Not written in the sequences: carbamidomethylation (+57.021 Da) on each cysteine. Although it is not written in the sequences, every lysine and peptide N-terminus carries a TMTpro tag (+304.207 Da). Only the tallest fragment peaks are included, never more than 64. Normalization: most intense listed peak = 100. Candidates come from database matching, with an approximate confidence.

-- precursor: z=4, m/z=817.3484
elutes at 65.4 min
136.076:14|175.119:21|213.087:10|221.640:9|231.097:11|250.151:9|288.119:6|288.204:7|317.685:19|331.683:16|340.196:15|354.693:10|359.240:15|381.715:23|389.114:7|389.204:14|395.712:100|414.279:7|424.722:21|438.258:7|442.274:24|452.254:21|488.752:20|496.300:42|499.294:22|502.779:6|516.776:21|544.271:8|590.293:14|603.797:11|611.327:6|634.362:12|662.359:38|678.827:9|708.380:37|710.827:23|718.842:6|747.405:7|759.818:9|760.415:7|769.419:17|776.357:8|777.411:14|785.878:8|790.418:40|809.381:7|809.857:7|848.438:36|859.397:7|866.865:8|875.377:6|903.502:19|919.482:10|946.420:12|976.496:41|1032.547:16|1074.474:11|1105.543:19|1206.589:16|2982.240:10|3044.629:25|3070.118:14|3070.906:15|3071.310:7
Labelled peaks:
175.119,y(1)
288.204,y(2)
359.240,y(3)
496.300,y(4)
611.327,y(5)
708.380,y(6)
354.693,y(6)^2
875.377,y(7)
946.420,y(8)
1074.474,y(10)
442.274,b(1)
221.640,b(1)^2
499.294,b(2)
250.151,b(2)^2
662.359,b(3)
331.683,b(3)^2
790.418,b(4)
395.712,b(4)^2
903.502,b(5)
452.254,b(5)^2
1032.547,b(6)
516.776,b(6)^2
590.293,b(7)^2
759.818,b(10)^2
866.865,b(12)^2
389.204,y(7)-H3PO4^2
848.438,y(8)-H3PO4
424.722,y(8)-H3PO4^2
919.482,y(9)-H3PO4
976.496,y(10)-H3PO4
488.752,y(10)-H3PO4^2
1105.543,y(11)-H3PO4
1206.589,y(12)-H3PO4
603.797,y(12)-H3PO4^2
718.842,y(14)-H3PO4^2
776.357,y(15)-H3PO4^2
710.827,b(10)-H3PO4^2
414.279,a(1)
634.362,a(3)
213.087,int(PD)
231.097,int(TE)
288.119,int(TEG)
136.076,Y immonium
Assignment: HGYQLEM[+15.9949]GS[+79.9663]DVDTETEGAAS[+79.9663]PDHALR - almost certain
PTMs: oxidation on M7, phosphorylation on S9 and phosphorylation on S20 | Molecular formula: C123[13C]7H203N35[15N]2O55P2S | Theoretical neutral mass: 3265.3597 Da | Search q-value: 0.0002 | Source protein: Teneurin-1 (Tenm1, Q9WTS4) | Position in protein: 97-122 | Species: Mus musculus | Measured neutral mass: 3265.364 Da

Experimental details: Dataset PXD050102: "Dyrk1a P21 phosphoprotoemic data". The sample was prepared from Mus musculus. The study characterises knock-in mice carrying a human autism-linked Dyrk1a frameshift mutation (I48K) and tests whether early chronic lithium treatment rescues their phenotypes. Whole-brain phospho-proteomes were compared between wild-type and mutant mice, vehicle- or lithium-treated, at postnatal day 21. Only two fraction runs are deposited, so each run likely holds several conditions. Whole brains snap-frozen, trypsin-digested, fractionated by solid-phase extraction; phosphopeptides enriched by site-specific antibody immunoaffinity (protein A beads); LC-MS/MS on Orbitrap Fusion. Conditions of this sample: material: whole brain; time: postnatal day 21; extract: phosphopeptide immunoaffinity enrichment. Protease for the digest: trypsin. The spectra come from Orbitrap Fusion, and fragmentation was by HCD.